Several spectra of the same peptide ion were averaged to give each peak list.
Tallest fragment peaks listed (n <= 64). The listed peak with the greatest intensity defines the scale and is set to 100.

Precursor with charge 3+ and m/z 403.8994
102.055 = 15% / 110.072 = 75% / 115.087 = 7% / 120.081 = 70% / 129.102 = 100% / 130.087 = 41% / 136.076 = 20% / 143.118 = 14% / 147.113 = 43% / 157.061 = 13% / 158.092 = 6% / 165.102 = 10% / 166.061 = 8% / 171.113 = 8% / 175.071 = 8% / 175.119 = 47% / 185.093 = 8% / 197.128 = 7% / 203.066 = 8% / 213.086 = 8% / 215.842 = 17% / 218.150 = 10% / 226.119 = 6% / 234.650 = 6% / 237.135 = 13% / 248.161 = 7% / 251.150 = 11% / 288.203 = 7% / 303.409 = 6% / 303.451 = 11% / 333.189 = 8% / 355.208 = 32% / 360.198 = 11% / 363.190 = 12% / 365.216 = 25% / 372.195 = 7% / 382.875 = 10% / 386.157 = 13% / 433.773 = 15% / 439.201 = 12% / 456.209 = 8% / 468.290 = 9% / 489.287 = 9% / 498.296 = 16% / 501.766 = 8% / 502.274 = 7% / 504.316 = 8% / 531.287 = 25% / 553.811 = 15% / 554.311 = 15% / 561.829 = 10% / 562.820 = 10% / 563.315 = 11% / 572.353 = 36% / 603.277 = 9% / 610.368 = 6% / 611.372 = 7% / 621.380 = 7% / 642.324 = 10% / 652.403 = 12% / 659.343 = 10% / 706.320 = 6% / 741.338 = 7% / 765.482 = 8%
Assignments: 147.11 (y1), 248.16 (y2), 652.40 (y5), 765.48 (y6), 504.32 (y8++), 561.83 (y9++), 203.07 (b2), 129.10 (y1-H2O), 130.09 (y1-NH3), 175.07 (a2), 136.08 (imm Y)
Peptide matches: {"SDNKLYKLTK": "99%"}
PTMs: none
Calculated monoisotopic mass: 1208.6765 Da
Share of listed intensity explained: 26%
Backbone bonds with an ion: 6 of 9
From protein: Universal stress protein D (uspD, P0AAB8)
Species: Escherichia coli
Residues the ladder does not order: N3-K4, Y6-L8

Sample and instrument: The sample originates from Escherichia coli. Fragmentation type: HCD.